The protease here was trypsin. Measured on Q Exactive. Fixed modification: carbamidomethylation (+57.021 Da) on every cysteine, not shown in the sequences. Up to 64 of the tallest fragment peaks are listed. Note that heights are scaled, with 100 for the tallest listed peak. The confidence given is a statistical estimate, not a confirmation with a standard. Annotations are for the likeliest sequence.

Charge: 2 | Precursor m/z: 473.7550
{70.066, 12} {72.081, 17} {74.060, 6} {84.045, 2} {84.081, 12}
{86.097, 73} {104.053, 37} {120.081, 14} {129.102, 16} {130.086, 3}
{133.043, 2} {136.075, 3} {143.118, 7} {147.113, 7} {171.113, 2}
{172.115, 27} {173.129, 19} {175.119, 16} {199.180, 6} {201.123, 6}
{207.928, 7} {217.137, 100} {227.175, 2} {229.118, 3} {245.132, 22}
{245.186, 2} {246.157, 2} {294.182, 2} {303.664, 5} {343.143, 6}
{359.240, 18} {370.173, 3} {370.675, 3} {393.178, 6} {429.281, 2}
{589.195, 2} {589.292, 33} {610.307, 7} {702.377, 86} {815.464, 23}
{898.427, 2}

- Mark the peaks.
  - 217.137: a2
- 702.377: y6
- 86.097: imm L/I
- 104.053: imm M
- 589.292: y5
- 815.464: y7
- 245.132: b2
- 359.240: y3
- 175.119: y1
- 201.123: internal LD-CO
- 199.180: internal LL-CO
- 229.118: internal LD
- 246.157: y2
- 227.175: internal LL

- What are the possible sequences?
  MLLDDLAR - 99%

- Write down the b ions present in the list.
  b2.

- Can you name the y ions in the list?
  y1, y2, y3, y5, y6 and y7.

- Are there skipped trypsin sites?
  Missed sites: 0.